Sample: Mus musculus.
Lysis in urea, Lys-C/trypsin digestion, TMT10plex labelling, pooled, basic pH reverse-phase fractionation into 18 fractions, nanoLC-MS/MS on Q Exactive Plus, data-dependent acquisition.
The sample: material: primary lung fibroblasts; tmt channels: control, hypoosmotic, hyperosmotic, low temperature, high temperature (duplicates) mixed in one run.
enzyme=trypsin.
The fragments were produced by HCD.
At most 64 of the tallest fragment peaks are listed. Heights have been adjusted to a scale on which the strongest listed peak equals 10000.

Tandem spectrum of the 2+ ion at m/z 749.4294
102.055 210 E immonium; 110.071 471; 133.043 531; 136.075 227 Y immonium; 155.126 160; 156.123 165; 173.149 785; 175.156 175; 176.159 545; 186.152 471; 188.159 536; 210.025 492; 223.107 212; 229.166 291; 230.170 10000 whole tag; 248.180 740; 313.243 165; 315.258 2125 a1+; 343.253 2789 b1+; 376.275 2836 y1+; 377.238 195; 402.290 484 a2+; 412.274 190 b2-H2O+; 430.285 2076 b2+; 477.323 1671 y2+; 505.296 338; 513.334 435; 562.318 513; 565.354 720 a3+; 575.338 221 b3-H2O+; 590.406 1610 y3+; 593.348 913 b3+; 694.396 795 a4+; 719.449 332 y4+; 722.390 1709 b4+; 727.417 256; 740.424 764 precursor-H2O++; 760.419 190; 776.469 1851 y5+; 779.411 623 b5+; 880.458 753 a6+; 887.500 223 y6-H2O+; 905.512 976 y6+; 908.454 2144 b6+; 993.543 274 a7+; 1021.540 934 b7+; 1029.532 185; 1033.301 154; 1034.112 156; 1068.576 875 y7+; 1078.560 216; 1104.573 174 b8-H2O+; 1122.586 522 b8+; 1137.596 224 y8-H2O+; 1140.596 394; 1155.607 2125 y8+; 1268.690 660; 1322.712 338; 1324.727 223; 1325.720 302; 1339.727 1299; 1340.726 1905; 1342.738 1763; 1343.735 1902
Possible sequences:
- (+229.16)-LSYEGELTK(+229.16) (0.99)
PTMs: a TMT 6/10/11-plex tag on the N-terminus and a TMT 6/10/11-plex tag on K9 | Elemental formula: C62[13C]8H114N12[15N]2O21 | Calculated monoisotopic mass: 1496.8492 Da | Error: -3.3 ppm | Intensity explained: 71% | From protein: Pigment epithelium-derived factor (SERPINF1, Q95121) | Residues: 317-325 | Organism: Bos taurus | Measured neutral mass: 1496.844 Da